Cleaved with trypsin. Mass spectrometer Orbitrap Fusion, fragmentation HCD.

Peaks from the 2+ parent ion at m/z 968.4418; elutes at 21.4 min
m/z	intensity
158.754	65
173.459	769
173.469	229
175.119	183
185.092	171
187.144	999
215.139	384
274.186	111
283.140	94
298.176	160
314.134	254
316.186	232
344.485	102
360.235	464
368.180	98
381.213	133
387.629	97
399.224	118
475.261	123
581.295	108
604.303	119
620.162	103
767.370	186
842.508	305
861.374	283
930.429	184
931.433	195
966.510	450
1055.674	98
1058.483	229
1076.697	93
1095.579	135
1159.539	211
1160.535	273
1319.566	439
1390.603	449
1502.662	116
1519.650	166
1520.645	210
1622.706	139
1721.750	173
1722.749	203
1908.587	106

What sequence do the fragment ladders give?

For precursor m/z 968.4418 and charge 2+: neutral mass 1934.869 Da.

y ladder (C-terminus first), start = water + proton (19.018):
y ion 360.235: +341.217 = residues not identified by this step
y ion 475.261: +115.026 = D
y ion 604.303: +129.042 = E
y ion 767.370: +163.067 = Y
y ion 930.429: +163.059 = Y
y ion 1058.483: +128.054 = Q
y ion 1159.539: +101.056 = T
y ion 1319.566: +160.027 = C(+57.02)
y ion 1390.603: +71.037 = A
y ion 1519.650: +129.047 = E
y ion 1721.750: +202.100 = a mass that would fit T + T
Step from the last y ion to MH+: 214.13 = a mass that would fit L/I + T

b series from the N-terminal end, starting value H+ (1.007):
b2 215.139: +214.132 = a mass that would fit L/I + T
b3 316.186: +101.047 = T

The complement of y 1519.650 lies 101.05 from b 316.186: T

So far the sequence reads [214.132 Da]TTEAC[Carbamidomethyl]TQYYED[341.217 Da], with masses in place of the unread parts.

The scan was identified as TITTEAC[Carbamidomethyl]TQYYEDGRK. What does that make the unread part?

214.132: TI, 214.132 by calculation
341.217: GRK, 341.218 by calculation
The whole peptide comes to 1934.868 Da, against 1934.869 measured.

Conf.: secure, 99%
Fragment ions: a2 187.144, b2 215.139, b3-H2O 298.176, b3 316.186, y3 360.235, b4-H2O 399.224, y4 475.261, y5 604.303, y6 767.370, y14++ 861.374, y7 930.429, y7 13C 931.433, y8 1058.483, y9 1159.539, y9 13C 1160.535, y10 1319.566, y11 1390.603, y12 1519.650, y12 13C 1520.645, y14 1721.750, y14 13C 1722.749